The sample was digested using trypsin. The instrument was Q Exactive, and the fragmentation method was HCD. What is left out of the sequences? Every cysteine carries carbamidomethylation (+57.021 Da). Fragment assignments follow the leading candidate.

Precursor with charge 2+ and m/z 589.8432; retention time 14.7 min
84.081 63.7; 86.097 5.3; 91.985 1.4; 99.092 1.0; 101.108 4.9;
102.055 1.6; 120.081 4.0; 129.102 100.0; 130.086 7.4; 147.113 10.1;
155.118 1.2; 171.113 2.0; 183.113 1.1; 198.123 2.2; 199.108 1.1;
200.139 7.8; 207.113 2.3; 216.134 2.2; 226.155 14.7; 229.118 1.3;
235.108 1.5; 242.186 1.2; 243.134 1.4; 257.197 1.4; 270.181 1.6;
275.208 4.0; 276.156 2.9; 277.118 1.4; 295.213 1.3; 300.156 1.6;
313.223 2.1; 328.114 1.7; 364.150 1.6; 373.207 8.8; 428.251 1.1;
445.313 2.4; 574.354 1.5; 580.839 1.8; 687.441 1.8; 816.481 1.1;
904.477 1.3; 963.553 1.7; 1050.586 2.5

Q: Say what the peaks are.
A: 147.11 (y1+) | 275.21 (y2+) | 445.31 (y4+) | 574.35 (y5+) | 687.44 (y6+) | 816.48 (y7+) | 963.55 (y8+) | 1050.59 (y9+) | 216.13 (b2+) | 904.48 (b8+) | 129.10 (y1-H2O+) | 130.09 (y1-NH3+) | 257.20 (y2-H2O+) | 198.12 (b2-H2O+) | 199.11 (b2-NH3+) | 101.11 (a1+) | 580.84 (precursor-H2O++) | 84.08 (imm(K-NH3)) | 86.10 (imm(L/I)) | 102.06 (imm(E)) | 120.08 (imm(F))

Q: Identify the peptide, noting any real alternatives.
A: KSFEIEGLKK
How sure: 0.99